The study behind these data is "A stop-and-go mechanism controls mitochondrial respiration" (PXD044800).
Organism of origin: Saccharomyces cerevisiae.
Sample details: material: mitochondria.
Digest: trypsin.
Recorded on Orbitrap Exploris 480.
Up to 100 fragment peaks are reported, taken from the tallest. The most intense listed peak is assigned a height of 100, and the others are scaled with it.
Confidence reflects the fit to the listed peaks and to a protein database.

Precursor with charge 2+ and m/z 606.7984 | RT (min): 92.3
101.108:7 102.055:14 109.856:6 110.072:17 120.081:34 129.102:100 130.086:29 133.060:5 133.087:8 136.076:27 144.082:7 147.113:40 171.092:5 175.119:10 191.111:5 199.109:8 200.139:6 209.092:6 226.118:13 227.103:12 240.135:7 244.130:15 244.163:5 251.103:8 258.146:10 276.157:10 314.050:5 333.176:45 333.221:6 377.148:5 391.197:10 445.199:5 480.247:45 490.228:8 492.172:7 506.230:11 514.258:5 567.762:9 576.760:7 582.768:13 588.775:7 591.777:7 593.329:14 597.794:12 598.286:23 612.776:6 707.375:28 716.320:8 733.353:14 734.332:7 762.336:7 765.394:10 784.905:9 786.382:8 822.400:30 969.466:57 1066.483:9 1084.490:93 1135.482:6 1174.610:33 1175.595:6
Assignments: 147.113: y1 +K, 276.157: y2 +E, 333.176: y3 +G, 480.247: y4 +F, 593.329: y5 +L, 707.375: y6 +N, 822.400: y7 +D, 969.466: y8 +F, 1084.490: y9 +D, 244.130: b2 +KD, 391.197: b3 +F, 506.230: b4 +D, 733.353: b6 +NL, 1066.483: b9 +FGE, 129.102: y1-H2O, 130.086: y1-NH3, 258.146: y2-H2O, 226.118: b2-H2O, 227.103: b2-NH3, 716.320: b6-NH3, 101.108: a1, 597.794: parent-H2O^2, 598.286: parent-NH3^2, 377.148: internal FDN, 490.228: internal FDNL, 492.172: internal DFDN, 102.055: Imm-E, 120.081: Imm-F
Candidate: KDFDNLFGEK
Estimated confidence: confident
Mods: none | Formula: C55H81N13O18 | Calculated mass: 1211.5823 Da | Precursor mass error: -0.0 ppm | Matched intensity: 71% | Backbone bonds with an ion: 9 of 9 | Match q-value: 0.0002 | Organism: Saccharomyces cerevisiae | Measured neutral mass: 1211.582 Da